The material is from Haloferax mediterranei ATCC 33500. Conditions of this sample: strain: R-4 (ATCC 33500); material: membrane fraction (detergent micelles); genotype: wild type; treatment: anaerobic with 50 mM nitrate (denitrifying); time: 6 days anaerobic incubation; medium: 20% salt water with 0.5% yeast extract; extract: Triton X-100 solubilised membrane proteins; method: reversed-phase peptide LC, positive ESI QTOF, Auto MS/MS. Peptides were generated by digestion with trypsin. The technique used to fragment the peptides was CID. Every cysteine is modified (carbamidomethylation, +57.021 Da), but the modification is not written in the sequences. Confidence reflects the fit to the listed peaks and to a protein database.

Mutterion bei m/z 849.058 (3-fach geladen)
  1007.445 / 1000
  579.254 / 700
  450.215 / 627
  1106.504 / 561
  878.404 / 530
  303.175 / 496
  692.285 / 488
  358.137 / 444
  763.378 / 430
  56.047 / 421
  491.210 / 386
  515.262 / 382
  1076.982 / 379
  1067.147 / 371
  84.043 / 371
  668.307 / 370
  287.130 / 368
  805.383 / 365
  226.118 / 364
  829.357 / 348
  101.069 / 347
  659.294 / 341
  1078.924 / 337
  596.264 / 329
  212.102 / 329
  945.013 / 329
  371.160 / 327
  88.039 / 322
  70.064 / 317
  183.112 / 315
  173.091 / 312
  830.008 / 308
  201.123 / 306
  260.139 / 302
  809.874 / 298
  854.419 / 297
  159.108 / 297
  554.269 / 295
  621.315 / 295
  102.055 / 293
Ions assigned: y2 +QR at 303.175, y3 +M[Oxidation] at 450.215, y4 +E at 579.254, y6 +AL at 763.378, y7 +D at 878.404, y8 +E at 1007.445, y9 +V at 1106.504, y11++ +QT at 668.307, b7 at 692.285, y15-NH3++ at 809.874, y21-NH3++ at 1076.982, b3-H2O at 358.137, a1 at 102.055, a2 at 201.123, int AT at 173.091, E-H2O immonium at 84.043, D immonium at 88.039
Candidate: EVM[Oxidation]GTSAFAAATGQTVEDALEM[Oxidation]QR (confidence 90%)
Modifications: oxidation on M3 and oxidation on M22
Formula: C104H169N29O41S2
Monoisotopic mass: 2544.1472 Da
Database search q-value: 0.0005
Source protein: Poly(3-hydroxyalkanoate) polymerase subunit PhaE (phaE, I3R9Z3)
Taxon: Haloferax mediterranei
Order not shown by the fragments: E1-A7, F8-G13, Q14-T15, A19-L20, Q23-R24